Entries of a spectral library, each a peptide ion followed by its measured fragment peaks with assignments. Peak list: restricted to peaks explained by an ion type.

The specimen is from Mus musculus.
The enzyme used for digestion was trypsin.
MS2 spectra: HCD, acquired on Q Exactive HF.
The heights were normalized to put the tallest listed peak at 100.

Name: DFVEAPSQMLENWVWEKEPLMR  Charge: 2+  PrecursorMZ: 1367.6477
120.081:19[immonium F] 175.118:32[y1+] 229.117:32[int(VE)] 235.106:41[a2+] 263.101:94[b2+]
295.138:12[int(PSQ-H2O)] 300.152:21[int(VEA)] 306.155:6[y2+] 313.149:32[int(PSQ)] 362.169:55[b3+]
444.190:15[int(PSQM)] 491.212:38[b4+] 516.294:100[y4+] 534.256:5[a5+] 557.272:7[int(PSQML)]
562.245:21[b5+] 645.337:28[y5+] 686.310:12[int(PSQMLE)] 773.429:26[y6+] 902.471:32[y7+]
1087.010:23[y17++] 1088.552:65[y8+] 1187.613:33[y9+] 1373.689:20[y10+] 1487.747:27[y11+]
1616.788:24[y12+] 1729.846:26[y13+] 1860.898:17[y14+] 2075.967:6[y16+] 2173.065:62[y17+]
Estimated confidence: high, 99%

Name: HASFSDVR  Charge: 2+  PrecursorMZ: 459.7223
120.080:21[immonium F] 158.092:8[y1-NH3+] 175.118:30[y1+] 181.108:41[a2+] 207.112:7[int(SF-CO)]
209.102:58[b2+] 235.107:4[int(SF)] 257.160:7[y2-NH3+] 274.186:100[y2+] 296.135:4[b3+]
627.251:4[b6-H2O+] 645.259:7[b6+] 710.344:30[y6+] 781.379:28[y7+]
Estimated confidence: high, 99%